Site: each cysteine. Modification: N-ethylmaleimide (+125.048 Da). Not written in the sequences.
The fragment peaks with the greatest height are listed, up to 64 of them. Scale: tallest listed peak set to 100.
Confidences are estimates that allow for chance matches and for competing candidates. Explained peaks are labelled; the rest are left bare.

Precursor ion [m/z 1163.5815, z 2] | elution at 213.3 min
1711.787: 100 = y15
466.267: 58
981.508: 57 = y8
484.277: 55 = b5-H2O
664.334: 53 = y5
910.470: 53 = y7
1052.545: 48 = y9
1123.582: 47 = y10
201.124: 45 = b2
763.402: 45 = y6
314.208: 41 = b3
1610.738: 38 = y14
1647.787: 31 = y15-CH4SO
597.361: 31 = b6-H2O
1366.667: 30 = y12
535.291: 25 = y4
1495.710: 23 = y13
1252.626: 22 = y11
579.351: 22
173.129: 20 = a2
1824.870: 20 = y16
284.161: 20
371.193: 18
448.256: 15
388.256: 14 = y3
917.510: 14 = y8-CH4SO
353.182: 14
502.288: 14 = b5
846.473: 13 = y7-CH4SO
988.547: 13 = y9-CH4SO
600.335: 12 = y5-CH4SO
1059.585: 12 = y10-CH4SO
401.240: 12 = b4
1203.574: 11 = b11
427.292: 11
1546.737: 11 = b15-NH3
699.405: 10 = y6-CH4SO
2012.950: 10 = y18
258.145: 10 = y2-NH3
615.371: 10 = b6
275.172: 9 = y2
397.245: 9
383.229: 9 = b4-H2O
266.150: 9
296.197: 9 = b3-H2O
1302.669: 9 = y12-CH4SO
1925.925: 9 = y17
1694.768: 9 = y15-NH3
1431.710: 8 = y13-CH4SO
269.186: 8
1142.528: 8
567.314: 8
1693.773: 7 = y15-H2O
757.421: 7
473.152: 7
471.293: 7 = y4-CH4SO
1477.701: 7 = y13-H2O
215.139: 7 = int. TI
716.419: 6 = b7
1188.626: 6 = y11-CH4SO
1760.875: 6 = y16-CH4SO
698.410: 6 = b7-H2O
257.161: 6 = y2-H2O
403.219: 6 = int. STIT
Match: SLISTITDENEAAAFVEM[+15.9949]LQK (confidence 99%)
Molecular formula: C100H164N24O37S; Calculated mass: 2325.1410 Da; Explained intensity: 83%; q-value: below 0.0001; From protein: RNA-binding protein 4F (Rnp4F, Q9W4D2); Position in protein: 278-298; Neutral mass: 2325.148 Da; Residues the ladder does not order: S1-L2, Q20-K21

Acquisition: Derived from Drosophila melanogaster. Experimental condition: strain: S2R+; material: cells; genotype: control knockdown (lacZ dsRNA). For digestion, trypsin was used. Instrument used: Q Exactive Plus. Fragmentation used: HCD.